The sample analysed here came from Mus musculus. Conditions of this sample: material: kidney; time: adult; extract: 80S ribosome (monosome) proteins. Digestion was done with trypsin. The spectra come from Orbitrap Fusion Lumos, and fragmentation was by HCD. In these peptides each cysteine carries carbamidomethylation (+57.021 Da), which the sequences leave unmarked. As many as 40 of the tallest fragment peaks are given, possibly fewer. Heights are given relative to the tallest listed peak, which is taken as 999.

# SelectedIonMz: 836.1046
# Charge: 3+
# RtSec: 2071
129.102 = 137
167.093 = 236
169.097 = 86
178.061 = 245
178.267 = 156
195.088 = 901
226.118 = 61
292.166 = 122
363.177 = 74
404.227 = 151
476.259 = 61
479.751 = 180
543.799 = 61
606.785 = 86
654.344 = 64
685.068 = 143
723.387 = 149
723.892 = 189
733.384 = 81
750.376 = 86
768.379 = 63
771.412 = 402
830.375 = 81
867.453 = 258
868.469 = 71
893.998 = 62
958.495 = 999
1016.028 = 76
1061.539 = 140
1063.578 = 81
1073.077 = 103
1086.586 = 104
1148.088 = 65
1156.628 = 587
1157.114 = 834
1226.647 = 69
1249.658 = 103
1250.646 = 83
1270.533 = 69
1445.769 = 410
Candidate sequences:
1. GHPALEDKNVPVYKPQTLDTQR, 90%
Formula: C110H176N32O35 | Calculated mass: 2505.2976 Da | Bonds covered: 10 of 21 | Source protein: Choline dehydrogenase, mitochondrial (Chdh, Q8BJ64) | Position in protein: 575-596 | Observed mass: 2505.292 Da | Stretches of unproven order: G1-H2, P3-A4, E6-D7, K8-V10, P11-V12, P15-Q16, T17-D19, T20-R22
Fragment ions: 958.495 [y8], 195.088 [b2], 1156.628 [y20++], 1445.769 [y12], 771.412 [y20+++], 167.093 [a2], 723.892 [y12++ 13C], 479.751 [y8++], 404.227 [y3], 723.387 [y12++], 1061.539 [b10], 292.166 [int(YK)], 1086.586 [y9], 1249.658 [y10], 169.097 [int(PA)], 1063.578 [y18-H2O++], 733.384 [y6], 1016.028 [y17++], 363.177 [b4], 1148.088 [y20-NH3++], 654.344 [int(PALEDK)], 893.998 [y15++], 226.118 [int(PQ)], 476.259 [b5], 543.799 [y9++]